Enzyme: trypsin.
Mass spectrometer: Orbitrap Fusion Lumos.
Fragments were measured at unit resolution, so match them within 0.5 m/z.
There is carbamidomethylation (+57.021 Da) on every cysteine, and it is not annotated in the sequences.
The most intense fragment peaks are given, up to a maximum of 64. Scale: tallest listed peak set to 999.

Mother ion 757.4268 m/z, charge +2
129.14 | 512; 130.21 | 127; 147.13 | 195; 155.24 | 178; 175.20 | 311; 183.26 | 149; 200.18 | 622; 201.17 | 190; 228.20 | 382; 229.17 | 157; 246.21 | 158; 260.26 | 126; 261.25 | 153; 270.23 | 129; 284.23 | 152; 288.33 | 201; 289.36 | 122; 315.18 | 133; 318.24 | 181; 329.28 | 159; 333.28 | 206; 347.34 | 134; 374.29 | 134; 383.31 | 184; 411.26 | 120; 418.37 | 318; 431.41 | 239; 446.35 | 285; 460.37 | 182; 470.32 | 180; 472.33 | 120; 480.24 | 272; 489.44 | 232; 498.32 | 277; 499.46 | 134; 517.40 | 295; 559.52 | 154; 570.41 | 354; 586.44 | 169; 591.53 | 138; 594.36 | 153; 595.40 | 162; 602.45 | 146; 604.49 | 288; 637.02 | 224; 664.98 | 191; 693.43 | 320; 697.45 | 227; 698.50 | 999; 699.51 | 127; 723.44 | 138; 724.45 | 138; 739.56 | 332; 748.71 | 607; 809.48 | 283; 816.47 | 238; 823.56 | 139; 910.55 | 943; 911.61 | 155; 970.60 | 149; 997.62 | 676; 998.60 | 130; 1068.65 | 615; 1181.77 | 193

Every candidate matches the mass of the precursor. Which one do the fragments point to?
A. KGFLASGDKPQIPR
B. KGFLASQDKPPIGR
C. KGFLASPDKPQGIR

C, peptide KGFLASPDKPQGIR. Matching b and y ions: 13 for A, 13 for B and 18 for C.

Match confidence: confident, 99%
Fragment matches: 175.20 y1, 270.23 y2-H2O, 288.33 y2, 315.18 b3-H2O, 333.28 b3, 418.37 a4, 446.35 b4, 489.44 a5, 517.40 b5, 570.41 y5, 586.44 b6-H2O, 591.53 y11^2, 604.49 b6, 664.98 y12^2, 693.43 y13^2, 698.50 y6, 699.51 y6 isotope, 748.71 prec-H2O^2, 816.47 b8, 910.55 y8, 911.61 y8 isotope, 997.62 y9, 998.60 y9 isotope, 1068.65 y10, 1181.77 y11